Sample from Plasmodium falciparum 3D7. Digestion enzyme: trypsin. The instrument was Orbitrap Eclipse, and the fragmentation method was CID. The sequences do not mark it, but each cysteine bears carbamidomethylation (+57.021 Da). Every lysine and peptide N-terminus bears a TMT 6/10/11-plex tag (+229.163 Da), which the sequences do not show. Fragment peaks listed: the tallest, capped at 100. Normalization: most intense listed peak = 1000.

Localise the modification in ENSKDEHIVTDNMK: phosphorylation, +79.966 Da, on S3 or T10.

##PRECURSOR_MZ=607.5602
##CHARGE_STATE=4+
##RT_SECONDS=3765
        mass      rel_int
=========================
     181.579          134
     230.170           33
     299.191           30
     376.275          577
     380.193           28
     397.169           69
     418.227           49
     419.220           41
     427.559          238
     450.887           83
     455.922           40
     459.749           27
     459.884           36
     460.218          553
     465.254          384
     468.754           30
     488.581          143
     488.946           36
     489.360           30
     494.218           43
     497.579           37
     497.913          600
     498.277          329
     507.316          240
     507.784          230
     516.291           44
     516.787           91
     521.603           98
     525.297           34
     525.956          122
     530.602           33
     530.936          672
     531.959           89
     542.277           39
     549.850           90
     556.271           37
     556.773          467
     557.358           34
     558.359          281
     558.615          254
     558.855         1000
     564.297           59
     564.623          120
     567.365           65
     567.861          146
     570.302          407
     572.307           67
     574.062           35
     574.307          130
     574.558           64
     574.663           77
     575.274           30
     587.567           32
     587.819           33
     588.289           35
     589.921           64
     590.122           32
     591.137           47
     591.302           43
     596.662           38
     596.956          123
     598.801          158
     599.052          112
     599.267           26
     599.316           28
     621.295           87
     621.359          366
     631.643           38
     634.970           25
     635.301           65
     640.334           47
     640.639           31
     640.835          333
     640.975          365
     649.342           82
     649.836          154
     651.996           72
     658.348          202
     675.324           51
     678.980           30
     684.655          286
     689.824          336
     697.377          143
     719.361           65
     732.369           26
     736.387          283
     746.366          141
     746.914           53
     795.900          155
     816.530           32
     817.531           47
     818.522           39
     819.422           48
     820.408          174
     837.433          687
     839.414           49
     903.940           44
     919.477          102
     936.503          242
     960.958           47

Localization to S3 is in line with b7+++ at 460.218, b8+++ at 497.913 and b9+++ at 530.936; localization to T10 is not. Site: S3. Peptide: ENS[+79.9663]KDEHIVTDNMK.

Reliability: very strong, 99%
Assigned peaks: tag ion at 230.170, y1 at 376.275, int EHI at 380.193, y5++ at 419.220, y6-H2O++ at 459.749, b7+++ at 460.218, y6++ at 468.754, b8+++ at 497.913, y2 at 507.316, b5-H3PO4++ at 507.784, y7-H2O++ at 516.291, y7-NH3++ at 516.787, y7++ at 525.297, b9+++ at 530.936, b3-H3PO4 at 542.277, b5++ at 556.773, b10+++ at 564.623, b6-H3PO4++ at 572.307, y11+++ at 596.662, b6++ at 621.295, y3 at 621.359, b7-H3PO4++ at 640.835, b12+++ at 640.975, y9-H2O++ at 649.342, y9-NH3++ at 649.836, y9++ at 658.348, b13+++ at 684.655, b7++ at 689.824, b8-H3PO4++ at 697.377, y4-NH3 at 719.361, y4 at 736.387, b8++ at 746.366, b9-H3PO4++ at 746.914, b9++ at 795.900, y5-H2O at 819.422, y5-NH3 at 820.408, y5 at 837.433, b11++ at 903.940, y6-NH3 at 919.477, y6 at 936.503, b12++ at 960.958